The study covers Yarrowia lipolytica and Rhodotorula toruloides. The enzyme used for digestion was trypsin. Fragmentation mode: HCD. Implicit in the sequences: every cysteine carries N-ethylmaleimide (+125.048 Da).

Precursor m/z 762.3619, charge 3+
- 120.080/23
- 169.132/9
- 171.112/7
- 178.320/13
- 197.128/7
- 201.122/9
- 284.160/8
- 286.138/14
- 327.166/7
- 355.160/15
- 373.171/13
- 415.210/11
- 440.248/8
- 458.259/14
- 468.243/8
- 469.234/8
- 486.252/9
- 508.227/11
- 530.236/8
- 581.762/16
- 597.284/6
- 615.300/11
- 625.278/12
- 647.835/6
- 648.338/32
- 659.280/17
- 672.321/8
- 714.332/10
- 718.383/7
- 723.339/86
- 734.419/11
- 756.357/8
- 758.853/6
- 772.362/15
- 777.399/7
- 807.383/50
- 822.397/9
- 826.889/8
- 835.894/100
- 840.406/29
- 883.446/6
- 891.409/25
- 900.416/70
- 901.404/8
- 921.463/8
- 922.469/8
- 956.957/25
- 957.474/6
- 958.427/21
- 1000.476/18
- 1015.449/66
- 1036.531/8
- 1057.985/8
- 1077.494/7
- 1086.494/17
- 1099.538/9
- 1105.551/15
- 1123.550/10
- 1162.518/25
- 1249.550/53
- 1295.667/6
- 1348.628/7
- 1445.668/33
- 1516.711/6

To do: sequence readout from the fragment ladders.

A neutral mass of 2284.064 Da follows from the precursor at m/z 762.3619 with charge 3+.

In the y series, reading runs from the C-terminus and begins at water plus a proton (19.018):
y? 415.210: +396.192 = a gap, left open
y? 530.236: +115.026 = D
y? 659.280: +129.044 = E
y? 772.362: +113.082 = L/I
y? 901.404: +129.042 = E
y? 958.427: +57.023 = G
y? 1015.449: +57.022 = G
y? 1162.518: +147.069 = F
y? 1249.550: +87.032 = S
y? 1348.628: +99.078 = V
y? 1445.668: +97.040 = P
y? 1516.711: +71.043 = A
Last y -> MH+ (whole peptide): 768.36 = a gap, left open

Reading the b ions from the N-terminus, with a proton (1.007) as the start:
b2 171.112: +170.105 = a mass that would fit A + V, or G + L/I
b3 286.138: +115.026 = D
b4 373.171: +87.033 = S
b5 486.252: +113.081 = L/I
b6 615.300: +129.048 = E
b7 672.321: +57.021 = G
b9 840.406: +168.085 = a mass that would fit A + P
b11 1036.531: +196.125 = a mass that would fit P + V
b12 1123.550: +87.019 = S

The complement of y 1516.711 lies 97.05 from b 672.321: P

Together the steps give <170.105>DSLEGPAPVSFGGELED<396.192>, with each open stretch written as its mass. L is written for L/I.

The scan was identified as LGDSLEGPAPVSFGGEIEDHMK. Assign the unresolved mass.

Gap 170.105 -> LG (170.106)
Gap 396.192 -> HMK (396.194)
The whole peptide comes to 2284.068 Da, against 2284.064 measured.

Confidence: high, 99%
Fragment annotation:
| m/z | ion |
|---|---|
| 415.21 | y3 |
| 530.24 | y4 |
| 659.28 | y5 |
| 772.36 | y6 |
| 901.40 | y7 |
| 958.43 | y8 |
| 1015.45 | y9 |
| 508.23 | y9^2+ |
| 1162.52 | y10 |
| 581.76 | y10^2+ |
| 1249.55 | y11 |
| 625.28 | y11^2+ |
| 1348.63 | y12 |
| 1445.67 | y13 |
| 723.34 | y13^2+ |
| 1516.71 | y14 |
| 758.85 | y14^2+ |
| 807.38 | y15^2+ |
| 835.89 | y16^2+ |
| 900.42 | y17^2+ |
| 956.96 | y18^2+ |
| 1000.48 | y19^2+ |
| 1057.99 | y20^2+ |
| 1086.49 | y21^2+ |
| 171.11 | b2 |
| 286.14 | b3 |
| 373.17 | b4 |
| 486.25 | b5 |
| 615.30 | b6 |
| 672.32 | b7 |
| 840.41 | b9 |
| 1036.53 | b11 |
| 1123.55 | b12 |
| 714.33 | y13-H2O^2+ |
| 826.89 | y16-H2O^2+ |
| 891.41 | y17-H2O^2+ |
| 1077.49 | y21-H2O^2+ |
| 355.16 | b4-H2O |
| 468.24 | b5-H2O |
| 597.28 | b6-H2O |
| 822.40 | b9-H2O |
| 1105.55 | b12-H2O |
| 458.26 | a5 |
| 756.36 | parent-H2O^3+ |
| 169.13 | internal PV-CO |
| 197.13 | internal PV |
| 201.12 | internal SL |
| 284.16 | internal PVS |
| 120.08 | immonium F |